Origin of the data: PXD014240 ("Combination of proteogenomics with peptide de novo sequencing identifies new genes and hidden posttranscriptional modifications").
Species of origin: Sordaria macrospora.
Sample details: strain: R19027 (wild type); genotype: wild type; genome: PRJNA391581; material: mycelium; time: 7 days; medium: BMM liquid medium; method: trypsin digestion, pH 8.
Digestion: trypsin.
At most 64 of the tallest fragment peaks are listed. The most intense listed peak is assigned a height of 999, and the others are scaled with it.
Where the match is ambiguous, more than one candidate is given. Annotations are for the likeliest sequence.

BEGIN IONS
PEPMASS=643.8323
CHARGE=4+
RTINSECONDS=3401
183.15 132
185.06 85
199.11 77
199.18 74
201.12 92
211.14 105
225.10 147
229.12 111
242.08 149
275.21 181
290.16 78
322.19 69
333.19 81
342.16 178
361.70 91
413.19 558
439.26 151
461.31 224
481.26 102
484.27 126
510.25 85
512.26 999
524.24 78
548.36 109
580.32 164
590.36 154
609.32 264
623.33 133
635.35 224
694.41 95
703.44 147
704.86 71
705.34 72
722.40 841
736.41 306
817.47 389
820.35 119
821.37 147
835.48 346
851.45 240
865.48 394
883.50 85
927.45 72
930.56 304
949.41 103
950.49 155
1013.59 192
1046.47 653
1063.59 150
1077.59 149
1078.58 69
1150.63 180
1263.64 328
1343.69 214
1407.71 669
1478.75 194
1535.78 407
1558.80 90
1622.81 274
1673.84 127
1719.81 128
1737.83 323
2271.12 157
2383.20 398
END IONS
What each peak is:
183.15,PL-CO internal
201.12,LD-CO internal
211.14,PL internal
229.12,LD internal
275.21,y2
342.16,b3
361.70,b7^2
413.19,b4
439.26,PLLD internal
461.31,y4
484.27,a5
512.26,b5
590.36,y5
609.32,b6
623.33,y11-H2O^2
703.44,y6
722.40,b7
817.47,y7
835.48,b8
930.56,y8
950.49,b9
1077.59,y9
1263.64,y11
1407.71,y13
1478.75,y14
1535.78,y15
1558.80,y16-CH4SO
1622.81,y16
1673.84,y17-CH4SO
1719.81,y17-H2O
1737.83,y17
Peptide candidates:
#1 GFHAVPLLDSGAGSGEM[Oxidation]LNLESVKK: firm
Modifications: oxidation on M17
Theoretical neutral mass: 2571.3003 Da
Precursor mass error: -0.1 ppm
Share of listed intensity explained: 62%
Cleavages seen: 18 of 24
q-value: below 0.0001
Species: Sordaria macrospora
Precursor neutral mass: 2571.300 Da